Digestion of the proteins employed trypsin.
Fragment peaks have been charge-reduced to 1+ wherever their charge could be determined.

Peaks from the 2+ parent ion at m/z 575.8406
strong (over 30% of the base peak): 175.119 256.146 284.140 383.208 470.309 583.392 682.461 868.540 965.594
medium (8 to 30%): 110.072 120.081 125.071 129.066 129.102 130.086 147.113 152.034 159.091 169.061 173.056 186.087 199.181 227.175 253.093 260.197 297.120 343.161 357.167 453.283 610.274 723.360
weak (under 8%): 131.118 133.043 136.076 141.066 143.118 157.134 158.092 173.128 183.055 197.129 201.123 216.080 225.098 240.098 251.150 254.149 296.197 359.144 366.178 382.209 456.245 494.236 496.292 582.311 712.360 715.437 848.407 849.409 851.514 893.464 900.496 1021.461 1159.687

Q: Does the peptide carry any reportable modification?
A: No, none to report.

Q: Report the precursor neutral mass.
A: Computed: 1149.667 Da. Method: (m/z − 1.00728) × 2.

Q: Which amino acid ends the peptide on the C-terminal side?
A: R = arginine.

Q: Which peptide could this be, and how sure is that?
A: GQPWVLPVVR
ID confidence: 0.99
Close rivals: none close

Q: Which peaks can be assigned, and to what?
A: y1 175.12, y4 470.31, y5 583.39, y6 682.46, y7 868.54, y8 965.59, b2 186.09, y4-NH3 453.28, y7-NH3 851.51, b2-NH3 169.06, a2 158.09, internal PV 197.13, internal PW-CO 256.15, internal PW 284.14, internal PVV 296.20, internal PWV 383.21, internal PWVL 496.29, imm. W 159.09

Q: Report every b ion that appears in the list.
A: b2.